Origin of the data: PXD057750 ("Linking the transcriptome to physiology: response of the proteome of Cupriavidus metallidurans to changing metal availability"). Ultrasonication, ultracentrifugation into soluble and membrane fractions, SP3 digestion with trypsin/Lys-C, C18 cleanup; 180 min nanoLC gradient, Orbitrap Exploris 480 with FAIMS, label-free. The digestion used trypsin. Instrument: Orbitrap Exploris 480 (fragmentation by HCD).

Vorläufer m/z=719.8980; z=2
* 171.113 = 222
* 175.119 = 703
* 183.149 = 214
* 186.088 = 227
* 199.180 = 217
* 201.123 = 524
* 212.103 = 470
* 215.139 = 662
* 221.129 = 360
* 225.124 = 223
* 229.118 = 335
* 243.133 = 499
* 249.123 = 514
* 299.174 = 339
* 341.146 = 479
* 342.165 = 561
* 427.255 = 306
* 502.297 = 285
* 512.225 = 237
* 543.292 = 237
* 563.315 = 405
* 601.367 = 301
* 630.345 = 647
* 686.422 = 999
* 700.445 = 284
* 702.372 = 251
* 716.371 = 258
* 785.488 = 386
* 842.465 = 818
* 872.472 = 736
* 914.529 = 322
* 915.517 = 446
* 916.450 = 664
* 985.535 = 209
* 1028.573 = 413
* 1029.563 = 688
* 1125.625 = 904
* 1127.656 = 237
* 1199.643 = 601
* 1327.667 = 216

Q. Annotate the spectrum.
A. 175.12 -> y1 +R; 686.42 -> y6; 785.49 -> y7 +V; 914.53 -> y8 +E; 1028.57 -> y9 +N; 1125.63 -> y10 +P; 563.32 -> y10(2+); 243.13 -> b2 +EL; 225.12 -> b2-H2O; 215.14 -> a2; 341.15 -> int(PNE)

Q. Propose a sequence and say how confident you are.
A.
#1 ELAPNEVGEIIVR, probability 99%

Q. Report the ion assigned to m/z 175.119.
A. That peak, m/z 175.119, is y1: the last residue (R), charge 1+.

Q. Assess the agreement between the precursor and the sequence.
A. We calculate m/z 719.8986, so the error is -0.9 ppm.

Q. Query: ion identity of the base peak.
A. The signal at m/z 686.422 is annotated y6: the last 6 residues (GEIIVR), charge 1+.

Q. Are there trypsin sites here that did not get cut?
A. None.